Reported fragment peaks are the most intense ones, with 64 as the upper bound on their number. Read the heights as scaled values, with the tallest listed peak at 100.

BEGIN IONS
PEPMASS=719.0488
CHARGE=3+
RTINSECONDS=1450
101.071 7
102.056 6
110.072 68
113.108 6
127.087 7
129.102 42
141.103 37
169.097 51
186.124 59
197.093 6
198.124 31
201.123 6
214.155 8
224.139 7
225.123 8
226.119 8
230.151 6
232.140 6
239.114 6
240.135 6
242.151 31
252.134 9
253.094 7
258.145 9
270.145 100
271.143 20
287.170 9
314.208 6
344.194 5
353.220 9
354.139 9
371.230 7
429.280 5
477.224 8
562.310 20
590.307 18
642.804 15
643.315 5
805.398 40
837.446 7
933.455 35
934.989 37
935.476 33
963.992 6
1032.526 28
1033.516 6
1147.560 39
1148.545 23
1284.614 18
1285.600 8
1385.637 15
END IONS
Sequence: TK(+57.02)GLSILTHDVQSQLNMGR
Assignment confidence: fair
Precursor neutral mass: 2154.125 Da
Annotated peaks:
- 101.071: Q immonium
- 110.072: H immonium
- 201.123: LS internal
- 214.155: QL-CO internal
- 232.140: y2+
- 239.114: y4++
- 240.135: GLS-H2O internal
- 242.151: QL internal
- 253.094: HD internal
- 258.145: GLS internal
- 270.145: b2-NH3+
- 287.170: b2+
- 314.208: LSI internal
- 344.194: b3+
- 354.139: THD internal
- 371.230: GLSI internal
- 477.224: y4+
- 562.310: b10++
- 590.307: y5+
- 642.804: y11++
- 805.398: y7+
- 933.455: y8+
- 934.989: y17++
- 1032.526: y9+
- 1147.560: y10+
- 1284.614: y11+
- 1385.637: y12+

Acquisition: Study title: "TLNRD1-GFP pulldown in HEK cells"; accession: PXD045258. The sample comes from Homo sapiens. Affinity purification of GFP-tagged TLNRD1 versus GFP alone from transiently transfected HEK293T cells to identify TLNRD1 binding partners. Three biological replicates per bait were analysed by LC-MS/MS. Experimental condition: strain: HEK293T; material: cell lysate; genotype: transient expression of GFP-TLNRD1; treatment: GFP-TLNRD1 bait; medium: DMEM with 10% fetal bovine serum; extract: GFP-Trap pulldown. The peptides come from proteins digested with trypsin. MS instrument: Orbitrap Fusion Lumos | fragmentation: HCD.